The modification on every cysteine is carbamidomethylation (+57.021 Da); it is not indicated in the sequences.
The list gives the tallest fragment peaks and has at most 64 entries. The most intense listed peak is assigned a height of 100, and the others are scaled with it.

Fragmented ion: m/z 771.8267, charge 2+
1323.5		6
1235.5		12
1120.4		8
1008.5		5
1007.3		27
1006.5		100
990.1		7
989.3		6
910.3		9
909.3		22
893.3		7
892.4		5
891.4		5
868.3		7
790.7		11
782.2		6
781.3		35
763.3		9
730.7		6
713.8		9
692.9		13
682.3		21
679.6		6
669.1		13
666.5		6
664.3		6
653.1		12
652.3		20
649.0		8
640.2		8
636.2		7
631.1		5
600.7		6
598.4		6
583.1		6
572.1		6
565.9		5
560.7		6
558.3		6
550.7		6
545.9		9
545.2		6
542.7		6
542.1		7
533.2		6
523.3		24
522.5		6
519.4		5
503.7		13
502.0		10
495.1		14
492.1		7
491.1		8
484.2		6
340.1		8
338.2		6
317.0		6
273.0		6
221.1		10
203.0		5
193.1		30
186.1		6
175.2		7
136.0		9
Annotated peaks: 175.2: y1+ | 338.2: y2+ | 523.3: y4+ | 652.3: y5+ | 781.3: y6+ | 909.3: y7+ | 1006.5: y8+ | 503.7: y8++ | 1120.4: y9+ | 560.7: y9++ | 1235.5: y10+ | 221.1: b2+ | 892.4: y7-NH3+ | 203.0: b2-H2O+ | 193.1: a2+ | 136.0: imm(Y) | 782.2: y6+ 13C | 910.3: y7+ 13C | 1007.3: y8+ 13C
Ranked matches:
- GYSDNPQEEANYR - confident
Calculated mass: 1541.6383 Da
Explained intensity: 51%
Bonds covered: 10 of 12
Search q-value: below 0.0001
Protein's organism: Trichodesmium erythraeum

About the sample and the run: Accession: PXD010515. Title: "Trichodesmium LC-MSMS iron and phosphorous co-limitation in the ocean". This one is from Trichodesmium erythraeum IMS101. Conditions of this sample: strain: IMS101. The enzyme used for digestion was trypsin. For these measurements the instrument was Orbitrap Fusion. MS2 resolution: low (0.5 m/z tolerance).